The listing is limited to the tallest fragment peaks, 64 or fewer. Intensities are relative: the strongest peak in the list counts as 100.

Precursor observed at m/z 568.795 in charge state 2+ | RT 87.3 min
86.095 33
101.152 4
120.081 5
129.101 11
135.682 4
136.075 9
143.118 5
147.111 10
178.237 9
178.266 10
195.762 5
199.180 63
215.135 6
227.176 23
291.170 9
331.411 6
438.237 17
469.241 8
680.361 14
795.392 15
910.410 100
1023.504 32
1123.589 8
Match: LLDDLEFGSK, near certain
Mods: none | Chemical formula: C51H81N11O18 | Explained intensity: 82% | Cleavages seen: 7 of 9 | Neutral mass: 1135.575 Da
Peaks accounted for: 910.410: y8; 199.180: a2; 86.095: immonium L/I; 1023.504: y9; 227.176: b2; 438.237: y4; 795.392: y7; 680.361: y6; 129.101: y1-H2O; 147.111: y1; 291.170: y3; 120.081: immonium F

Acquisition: Experimental condition: organism: Saccharomyces cerevisiae. Digestion was done with trypsin. Note that fragmentation was by HCD.